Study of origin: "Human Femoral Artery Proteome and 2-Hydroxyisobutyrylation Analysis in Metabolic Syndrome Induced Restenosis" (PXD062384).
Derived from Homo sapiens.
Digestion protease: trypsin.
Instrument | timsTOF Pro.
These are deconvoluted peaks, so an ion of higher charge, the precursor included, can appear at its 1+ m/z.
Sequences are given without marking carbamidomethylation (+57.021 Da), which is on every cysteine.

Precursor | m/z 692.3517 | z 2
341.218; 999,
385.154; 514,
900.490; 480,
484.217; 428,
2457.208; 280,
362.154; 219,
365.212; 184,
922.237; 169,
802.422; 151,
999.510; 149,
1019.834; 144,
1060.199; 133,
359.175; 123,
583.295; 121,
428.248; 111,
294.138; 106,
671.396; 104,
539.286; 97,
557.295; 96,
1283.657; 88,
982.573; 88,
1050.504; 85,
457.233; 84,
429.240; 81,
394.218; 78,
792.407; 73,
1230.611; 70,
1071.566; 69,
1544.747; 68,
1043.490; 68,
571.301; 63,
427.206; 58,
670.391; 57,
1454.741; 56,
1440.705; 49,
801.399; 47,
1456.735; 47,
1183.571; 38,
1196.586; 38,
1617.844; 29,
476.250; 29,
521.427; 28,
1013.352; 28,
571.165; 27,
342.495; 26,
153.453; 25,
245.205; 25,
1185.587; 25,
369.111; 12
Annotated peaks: 341.218 is y3 +PPK | 428.248 is y4 +S | 557.295 is y5 +E | 900.490 is y8 +VML | 385.154 is b3 +(-17.03)-QIC | 484.217 is b4 +V | 583.295 is b5 +V | 1043.490 is b9 | 539.286 is y5-H2O | 571.301 is y10-H2O++ | 359.175 is int. CVV
Suggested sequence: (-17.03)-QICVVMLESPPK, 0.99
Molecular formula: C61H102N14O18S2
Calculated monoisotopic mass: 1382.6938 Da
Precursor error: -3.6 ppm
Intensity explained: 50%
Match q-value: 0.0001
Precursor neutral mass: 1382.689 Da